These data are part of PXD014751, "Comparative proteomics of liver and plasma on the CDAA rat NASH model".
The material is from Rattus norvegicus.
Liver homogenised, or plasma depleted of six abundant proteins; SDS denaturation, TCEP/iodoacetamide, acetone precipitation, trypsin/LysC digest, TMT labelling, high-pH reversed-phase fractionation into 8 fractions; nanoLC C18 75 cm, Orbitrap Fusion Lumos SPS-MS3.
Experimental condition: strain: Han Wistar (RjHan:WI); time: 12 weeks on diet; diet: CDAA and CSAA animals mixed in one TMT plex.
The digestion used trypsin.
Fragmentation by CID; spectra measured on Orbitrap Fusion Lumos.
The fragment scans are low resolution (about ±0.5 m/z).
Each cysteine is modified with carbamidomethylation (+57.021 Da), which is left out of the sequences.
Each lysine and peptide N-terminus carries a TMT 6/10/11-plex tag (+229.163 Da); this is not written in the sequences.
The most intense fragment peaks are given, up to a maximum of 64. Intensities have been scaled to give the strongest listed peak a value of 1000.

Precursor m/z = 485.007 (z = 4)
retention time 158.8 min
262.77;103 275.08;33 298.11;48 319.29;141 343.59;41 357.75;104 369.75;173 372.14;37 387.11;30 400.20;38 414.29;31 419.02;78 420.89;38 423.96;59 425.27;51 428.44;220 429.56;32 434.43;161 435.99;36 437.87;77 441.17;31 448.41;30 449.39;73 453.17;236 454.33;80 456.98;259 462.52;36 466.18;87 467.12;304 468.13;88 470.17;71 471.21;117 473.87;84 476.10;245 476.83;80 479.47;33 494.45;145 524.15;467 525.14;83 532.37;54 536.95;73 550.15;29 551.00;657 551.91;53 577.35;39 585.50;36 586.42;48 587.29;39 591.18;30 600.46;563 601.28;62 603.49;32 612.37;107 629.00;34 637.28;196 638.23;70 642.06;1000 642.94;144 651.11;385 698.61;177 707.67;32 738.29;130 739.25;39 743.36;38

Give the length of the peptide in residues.
It has 14 residues.

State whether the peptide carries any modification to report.
No modification to report.

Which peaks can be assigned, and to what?
453.17 → y3
524.15 → y4
262.77 → y4 2+
637.28 → y5
319.29 → y5 2+
738.29 → y6
369.75 → y6 2+
476.10 → y8 2+
612.37 → y10 2+
577.35 → b3
357.75 → b4 2+
494.45 → b6 2+
551.00 → b7 2+
600.46 → b8 2+
651.11 → b9 2+
642.06 → b9-H2O 2+
698.61 → b10-H2O 2+
454.33 → y3 isotope
525.14 → y4 isotope
638.23 → y5 isotope
739.25 → y6 isotope

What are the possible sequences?
FLSHCLLVTLACHH (confidence 99%)

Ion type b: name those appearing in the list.
b3, b4, b6, b7, b8 and b9.

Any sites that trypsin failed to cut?
Zero.

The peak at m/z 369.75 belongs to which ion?
At m/z 369.75 the ion is y6 2+, which denotes the last 6 residues (TLACHH), charge 2+.

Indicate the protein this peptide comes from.
Hemoglobin subunit alpha-1/2 (Hba1, P01946), residues 101 to 114; it is shared, with other genes numbering 4.